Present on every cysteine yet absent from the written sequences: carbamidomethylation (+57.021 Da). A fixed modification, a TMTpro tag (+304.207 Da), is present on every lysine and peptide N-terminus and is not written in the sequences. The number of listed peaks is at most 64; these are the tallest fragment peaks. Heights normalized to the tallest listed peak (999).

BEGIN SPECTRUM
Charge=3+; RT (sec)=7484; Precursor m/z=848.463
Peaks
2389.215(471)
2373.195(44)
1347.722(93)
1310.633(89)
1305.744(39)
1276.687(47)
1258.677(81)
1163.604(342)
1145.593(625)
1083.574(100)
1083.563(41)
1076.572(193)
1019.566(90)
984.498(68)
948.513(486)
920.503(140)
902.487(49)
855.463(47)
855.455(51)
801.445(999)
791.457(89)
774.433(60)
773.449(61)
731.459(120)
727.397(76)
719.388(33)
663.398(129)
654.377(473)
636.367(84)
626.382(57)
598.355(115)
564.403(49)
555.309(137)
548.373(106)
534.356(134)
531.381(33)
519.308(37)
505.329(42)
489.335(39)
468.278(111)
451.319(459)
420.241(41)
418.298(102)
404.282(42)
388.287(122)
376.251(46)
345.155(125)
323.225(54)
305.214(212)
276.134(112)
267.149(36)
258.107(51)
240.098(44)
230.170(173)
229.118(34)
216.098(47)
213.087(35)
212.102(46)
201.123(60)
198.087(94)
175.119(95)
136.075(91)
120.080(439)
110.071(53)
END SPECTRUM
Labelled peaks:
ion	m/z
y1 +K	451.319
y2 +M(ox)	598.355
y3 +E	727.397
y4 +Q	855.455
y5 +E	984.498
y6 +V	1083.563
b1 +Y	468.278
b2 +S	555.309
b3 +V	654.377
b4 +F	801.445
b5 +F	948.513
b6 +Q	1076.572
b7 +S	1163.604
b8 +L	1276.687
b9 +A	1347.722
y2-64	534.356
y3-64	663.398
y4-64	791.457
y5-64	920.503
y6-64	1019.566
b3-18	636.367
b7-18	1145.593
b8-18	1258.677
a3	626.382
a4	773.449
int(QS-18)	198.087
int(SL)	201.123
int(QS)	216.098
int(VE)	229.118
int(EQ-18)	240.098
int(EQ)	258.107
int(FQ)	276.134
Imm-F	120.080
Imm-Y	136.075
intact tag	305.214
Suggested sequence: YSVFFQSLAIVEQEM(ox)K
Assignment confidence: very high
Other contenders: -
Elemental formula: C105[13C]14H185N21[15N]4O33S; Monoisotopic mass: 2542.3638 Da; Share of listed intensity explained: 73%; Bond coverage: 15 of 15; Source protein: 26S proteasome non-ATPase regulatory subunit 6 (Psmd6, Q99JI4); Order taken from the database: none

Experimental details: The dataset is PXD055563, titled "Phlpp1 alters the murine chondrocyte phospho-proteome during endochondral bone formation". Sample organism: Mus musculus. The sample: material: chondrocytes; extract: total protein (unenriched); fraction: 05. Digestion protease: trypsin. Spectra from Orbitrap Fusion Lumos.